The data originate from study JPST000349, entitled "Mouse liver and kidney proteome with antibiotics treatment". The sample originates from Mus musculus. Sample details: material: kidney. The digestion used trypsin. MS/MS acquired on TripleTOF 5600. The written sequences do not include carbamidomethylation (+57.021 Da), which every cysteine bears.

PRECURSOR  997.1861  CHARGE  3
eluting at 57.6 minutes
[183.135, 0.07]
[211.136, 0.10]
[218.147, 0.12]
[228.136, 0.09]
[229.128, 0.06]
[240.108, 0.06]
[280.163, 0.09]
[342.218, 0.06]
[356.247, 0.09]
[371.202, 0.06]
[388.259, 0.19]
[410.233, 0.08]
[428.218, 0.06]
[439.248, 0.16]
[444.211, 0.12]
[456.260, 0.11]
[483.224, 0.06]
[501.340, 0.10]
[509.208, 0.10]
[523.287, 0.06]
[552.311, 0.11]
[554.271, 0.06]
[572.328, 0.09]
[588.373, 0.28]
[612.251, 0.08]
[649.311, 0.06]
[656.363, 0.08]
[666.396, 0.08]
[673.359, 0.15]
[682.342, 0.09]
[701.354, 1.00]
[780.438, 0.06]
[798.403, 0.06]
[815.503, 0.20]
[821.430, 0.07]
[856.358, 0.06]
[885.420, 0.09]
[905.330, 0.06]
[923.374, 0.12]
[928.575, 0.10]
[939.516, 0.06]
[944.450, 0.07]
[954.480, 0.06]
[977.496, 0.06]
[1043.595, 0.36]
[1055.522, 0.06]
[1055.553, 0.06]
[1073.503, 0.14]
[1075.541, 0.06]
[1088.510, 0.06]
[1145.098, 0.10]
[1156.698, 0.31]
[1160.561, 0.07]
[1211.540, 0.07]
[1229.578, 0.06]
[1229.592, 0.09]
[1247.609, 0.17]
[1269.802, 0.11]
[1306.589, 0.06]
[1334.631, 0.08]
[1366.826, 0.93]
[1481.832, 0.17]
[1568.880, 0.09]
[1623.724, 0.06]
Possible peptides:
* RQVSTEPSSTSSSSSDPILDLNISLAVAK | almost certain, 99%
Modified residues: none | Elemental formula: C125H213N35O49 | Calculated monoisotopic mass: 2988.5251 Da | Explained intensity: 64% | Bonds covered: 18 of 28 | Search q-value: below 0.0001 | Taxon: Mus musculus | Measured neutral mass: 2988.536 Da
Annotated peaks:
[183.135, 0.07] unassigned
[211.136, 0.10] unassigned
[218.147, 0.12] y2
[228.136, 0.09] internal-QV
[229.128, 0.06] unassigned
[240.108, 0.06] unassigned
[280.163, 0.09] unassigned
[342.218, 0.06] unassigned
[356.247, 0.09] a3
[371.202, 0.06] unassigned
[388.259, 0.19] y4
[410.233, 0.08] unassigned
[428.218, 0.06] unassigned
[439.248, 0.16] unassigned
[444.211, 0.12] unassigned
[456.260, 0.11] unassigned
[483.224, 0.06] unassigned
[501.340, 0.10] y5
[509.208, 0.10] unassigned
[523.287, 0.06] unassigned
[552.311, 0.11] unassigned
[554.271, 0.06] unassigned
[572.328, 0.09] unassigned
[588.373, 0.28] y6
[612.251, 0.08] unassigned
[649.311, 0.06] unassigned
[656.363, 0.08] unassigned
[666.396, 0.08] unassigned
[673.359, 0.15] a6
[682.342, 0.09] unassigned
[701.354, 1.00] b6
[780.438, 0.06] unassigned
[798.403, 0.06] b7
[815.503, 0.20] y8
[821.430, 0.07] unassigned
[856.358, 0.06] unassigned
[885.420, 0.09] unassigned
[905.330, 0.06] unassigned
[923.374, 0.12] unassigned
[928.575, 0.10] y9
[939.516, 0.06] unassigned
[944.450, 0.07] unassigned
[954.480, 0.06] b9-H2O
[977.496, 0.06] unassigned
[1043.595, 0.36] y10
[1055.522, 0.06] b10-H2O
[1055.553, 0.06] unassigned
[1073.503, 0.14] b10
[1075.541, 0.06] unassigned
[1088.510, 0.06] unassigned
[1145.098, 0.10] y23^2
[1156.698, 0.31] y11
[1160.561, 0.07] b11
[1211.540, 0.07] unassigned
[1229.578, 0.06] b12-H2O
[1229.592, 0.09] unassigned
[1247.609, 0.17] b12
[1269.802, 0.11] y12
[1306.589, 0.06] unassigned
[1334.631, 0.08] b13
[1366.826, 0.93] y13
[1481.832, 0.17] y14
[1568.880, 0.09] y15
[1623.724, 0.06] b16